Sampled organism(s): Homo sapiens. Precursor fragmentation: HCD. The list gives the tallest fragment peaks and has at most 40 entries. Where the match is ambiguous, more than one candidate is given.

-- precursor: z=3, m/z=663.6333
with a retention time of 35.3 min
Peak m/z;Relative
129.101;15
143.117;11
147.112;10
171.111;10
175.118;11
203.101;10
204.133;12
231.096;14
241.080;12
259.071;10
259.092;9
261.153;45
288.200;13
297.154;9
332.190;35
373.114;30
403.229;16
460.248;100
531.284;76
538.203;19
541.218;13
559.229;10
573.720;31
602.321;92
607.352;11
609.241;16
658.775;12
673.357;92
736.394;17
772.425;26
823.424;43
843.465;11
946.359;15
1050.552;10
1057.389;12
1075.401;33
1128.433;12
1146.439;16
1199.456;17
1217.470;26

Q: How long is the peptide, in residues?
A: The peptide is 22 residues long.

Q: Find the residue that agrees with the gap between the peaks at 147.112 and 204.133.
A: The observed gap, 57.021, agrees with the residue mass of glycine (G), 57.021.

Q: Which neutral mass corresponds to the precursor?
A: Take the m/z, subtract 1.00728, multiply what remains by 3, and you get 1987.878 Da.

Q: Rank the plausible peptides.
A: TEGAAEEEEEAAVAAAGAAGGK
Assignment confidence: 99%

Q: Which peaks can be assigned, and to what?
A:
y1-H2O	129.101
int(AV-CO)	143.117
y1	147.112
int(AV)	171.111
a2	203.101
y2	204.133
b2	231.096
int(EE-H2O)	241.080
int(EE)	259.092
y3	261.153
y4	332.190
y5	403.229
y6	460.248
y7	531.284
b6-H2O	541.218
b6	559.229
y8	602.321
y9	673.357
y10	772.425
y11	843.465
b9	946.359
b10-H2O	1057.389
b10	1075.401
b11-H2O	1128.433
b11	1146.439
b12-H2O	1199.456
b12	1217.470

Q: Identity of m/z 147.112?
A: The ion at m/z 147.112 is y1, corresponding to the last residue (K), charge 1+.

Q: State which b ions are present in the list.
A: b2, b6, b9, b10, b11 and b12.